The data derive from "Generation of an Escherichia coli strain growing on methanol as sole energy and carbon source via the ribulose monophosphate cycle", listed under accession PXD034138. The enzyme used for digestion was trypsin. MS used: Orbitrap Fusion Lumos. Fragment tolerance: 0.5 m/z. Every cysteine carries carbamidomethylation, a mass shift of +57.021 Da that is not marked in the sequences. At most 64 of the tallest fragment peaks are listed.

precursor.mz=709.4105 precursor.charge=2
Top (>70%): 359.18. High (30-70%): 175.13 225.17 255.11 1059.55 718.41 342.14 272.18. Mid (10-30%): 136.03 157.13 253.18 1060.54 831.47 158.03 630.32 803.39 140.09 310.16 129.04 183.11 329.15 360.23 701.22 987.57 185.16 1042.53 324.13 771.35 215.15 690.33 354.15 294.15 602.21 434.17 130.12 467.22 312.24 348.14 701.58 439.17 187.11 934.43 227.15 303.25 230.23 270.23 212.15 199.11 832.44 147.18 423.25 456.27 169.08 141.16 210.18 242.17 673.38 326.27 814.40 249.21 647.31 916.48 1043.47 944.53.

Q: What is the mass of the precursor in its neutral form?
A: Neutral mass: 1416.806 Da; formula: (m/z − 1.00728) × 2.

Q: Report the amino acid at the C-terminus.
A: The residue is arginine (R).

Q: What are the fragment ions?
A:
y1: 175.13
y2: 272.18
y3: 359.18
y7: 771.35
y8: 934.43
b2: 270.23
b5: 647.31
b6: 718.41
b7: 831.47
b8: 944.53
b9: 1059.55
y1-H2O: 157.13
y2-NH3: 255.11
b2-NH3: 253.18
b3-NH3: 354.15
b4-NH3: 467.22
b5-NH3: 630.32
b9-NH3: 1042.53
a1: 129.04
a2: 242.17
a4: 456.27
y3-NH3 or y6-H2O^2: 342.14
Imm-Y: 136.03
y3 isotope: 360.23
b7 isotope: 832.44
b9-NH3 isotope: 1043.47
b9 isotope: 1060.54

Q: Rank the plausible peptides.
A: RLTIYALLDSPR, 0.99